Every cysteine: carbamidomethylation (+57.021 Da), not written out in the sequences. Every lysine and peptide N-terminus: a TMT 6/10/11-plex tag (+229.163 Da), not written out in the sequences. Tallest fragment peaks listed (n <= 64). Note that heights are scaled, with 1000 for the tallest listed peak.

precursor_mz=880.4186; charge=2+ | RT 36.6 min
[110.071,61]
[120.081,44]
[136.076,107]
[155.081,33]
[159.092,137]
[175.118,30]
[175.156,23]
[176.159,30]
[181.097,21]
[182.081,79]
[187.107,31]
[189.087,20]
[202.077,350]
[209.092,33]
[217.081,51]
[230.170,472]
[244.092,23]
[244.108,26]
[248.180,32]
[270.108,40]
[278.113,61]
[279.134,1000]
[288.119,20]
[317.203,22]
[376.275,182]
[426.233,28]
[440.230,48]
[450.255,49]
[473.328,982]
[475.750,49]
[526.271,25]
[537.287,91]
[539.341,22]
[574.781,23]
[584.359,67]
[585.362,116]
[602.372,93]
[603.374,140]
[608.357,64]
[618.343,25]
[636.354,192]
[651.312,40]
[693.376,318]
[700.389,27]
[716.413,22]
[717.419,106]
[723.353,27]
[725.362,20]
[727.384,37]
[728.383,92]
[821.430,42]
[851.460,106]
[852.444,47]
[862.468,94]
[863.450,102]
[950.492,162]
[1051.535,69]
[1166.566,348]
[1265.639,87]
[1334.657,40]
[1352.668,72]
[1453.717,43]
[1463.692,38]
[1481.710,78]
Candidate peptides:
1. GYSVGWATDVSEPY [0.99]
Monoisotopic mass: 1758.8304 Da; Intensity explained: 53%; Bonds covered: 11 of 13; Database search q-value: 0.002; Measured neutral mass: 1758.823 Da; Cleavage: one end was not made by the enzyme
Matched peaks: 136.08: imm Y | 159.09: imm W | 182.08: y1 | 187.11: internal-SV | 189.09: internal-TD-CO | 217.08: internal-TD | 230.17: cleaved tag | 244.11: internal-GW | 270.11: internal-ATD-H2O | 279.13: y2 | 288.12: internal-ATD | 450.26: b2 | 537.29: b3 | 608.36: a4 | 618.34: b4-H2O | 636.35: b4 | 693.38: b5 | 950.49: b7 | 1051.54: b8 | 1166.57: b9 | 1265.64: b10 | 1334.66: b11-H2O | 1352.67: b11 | 1453.72: a12 | 1463.69: b12-H2O | 1481.71: b12

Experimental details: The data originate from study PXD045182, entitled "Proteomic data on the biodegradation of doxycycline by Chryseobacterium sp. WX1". This one is from Chryseobacterium sp. P567. Sample details: strain: WX1; material: cells; time: 24 h; medium: doxycycline degradation medium. Protease: trypsin. Acquisition: HCD on Orbitrap Exploris 480.